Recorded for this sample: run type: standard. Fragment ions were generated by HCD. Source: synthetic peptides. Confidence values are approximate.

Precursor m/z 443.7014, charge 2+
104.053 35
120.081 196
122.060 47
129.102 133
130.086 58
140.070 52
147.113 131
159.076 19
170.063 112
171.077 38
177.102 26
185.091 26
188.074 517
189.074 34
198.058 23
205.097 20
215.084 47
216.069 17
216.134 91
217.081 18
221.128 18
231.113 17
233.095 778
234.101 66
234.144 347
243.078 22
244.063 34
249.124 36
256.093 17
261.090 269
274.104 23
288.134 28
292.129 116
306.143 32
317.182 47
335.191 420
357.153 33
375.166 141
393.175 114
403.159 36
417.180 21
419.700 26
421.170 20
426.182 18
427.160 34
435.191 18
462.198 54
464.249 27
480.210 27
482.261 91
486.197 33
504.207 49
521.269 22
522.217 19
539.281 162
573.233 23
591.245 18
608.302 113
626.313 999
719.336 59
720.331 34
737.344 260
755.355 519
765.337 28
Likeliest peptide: MESGFTSK
Confidence: confident, 99%
Modifications: none
Molecular formula: C37H59N9O14S
Theoretical neutral mass: 885.3902 Da
Precursor error: -2.2 ppm
Matched intensity: 76%
Bond coverage: 7 of 7
Stretches of unproven order: none
What each peak is:
y1	147.113
y2	234.144
y3	335.191
y4	482.261
y5	539.281
y6	626.313
y7	755.355
b2	261.090
y1-H2O	129.102
y1-NH3	130.086
y2-H2O	216.134
y3-H2O	317.182
y4-H2O	464.249
y5-H2O	521.269
y6-H2O	608.302
y7-H2O	737.344
b2-H2O	243.078
a2	233.095
prec-NH3++	435.191
internal-GF-CO	177.102
internal-GF	205.097
internal-ES	217.081
internal-FT-CO	221.128
internal-FT-H2O	231.113
internal-FT	249.124
internal-ESG-H2O	256.093
internal-ESG	274.104
internal-GFT-H2O	288.134
internal-SGF	292.129
internal-GFT	306.143
internal-SGFT	393.175
internal-ESGF	421.170
imm(M)	104.053
imm(F)	120.081